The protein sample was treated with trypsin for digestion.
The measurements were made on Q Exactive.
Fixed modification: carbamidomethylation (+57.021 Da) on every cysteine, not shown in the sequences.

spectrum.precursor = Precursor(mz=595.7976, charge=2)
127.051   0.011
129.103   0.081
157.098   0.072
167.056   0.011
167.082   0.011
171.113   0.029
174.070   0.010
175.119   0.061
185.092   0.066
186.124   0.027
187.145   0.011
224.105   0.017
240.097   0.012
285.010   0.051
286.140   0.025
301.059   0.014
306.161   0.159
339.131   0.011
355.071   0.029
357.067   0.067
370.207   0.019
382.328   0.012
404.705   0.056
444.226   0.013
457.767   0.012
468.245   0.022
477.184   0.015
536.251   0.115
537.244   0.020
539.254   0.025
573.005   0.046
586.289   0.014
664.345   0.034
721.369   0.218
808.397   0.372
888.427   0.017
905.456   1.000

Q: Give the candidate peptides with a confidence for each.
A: IGDPSGKTEMR (confident)

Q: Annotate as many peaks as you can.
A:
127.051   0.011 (?)
129.103   0.081 (?)
157.098   0.072 (int(PS-CO))
167.056   0.011 (?)
167.082   0.011 (int(PS-H2O))
171.113   0.029 (b2)
174.070   0.010 (?)
175.119   0.061 (y1)
185.092   0.066 (int(PS))
186.124   0.027 (int(GK))
187.145   0.011 (?)
224.105   0.017 (?)
240.097   0.012 (?)
285.010   0.051 (?)
286.140   0.025 (b3)
301.059   0.014 (?)
306.161   0.159 (y2)
339.131   0.011 (?)
355.071   0.029 (?)
357.067   0.067 (?)
370.207   0.019 (int(PSGK))
382.328   0.012 (?)
404.705   0.056 (y7++)
444.226   0.013 (y8-H2O++)
457.767   0.012 (?)
468.245   0.022 (?)
477.184   0.015 (?)
536.251   0.115 (y4)
537.244   0.020 (?)
539.254   0.025 (y10++)
573.005   0.046 (?)
586.289   0.014 (?)
664.345   0.034 (y5)
721.369   0.218 (y6)
808.397   0.372 (y7)
888.427   0.017 (y8-NH3)
905.456   1.000 (y8)

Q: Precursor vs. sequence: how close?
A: The mass error is +3.8 ppm, as the calculated m/z is 595.7953.

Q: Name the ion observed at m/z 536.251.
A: The signal at m/z 536.251 corresponds to y4, namely the last 4 residues (TEMR), charge 1+.

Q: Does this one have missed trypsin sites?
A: Missed sites: 1, after K7.

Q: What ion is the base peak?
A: At m/z 905.456 the ion is y8, which denotes the last 8 residues (PSGKTEMR), charge 1+.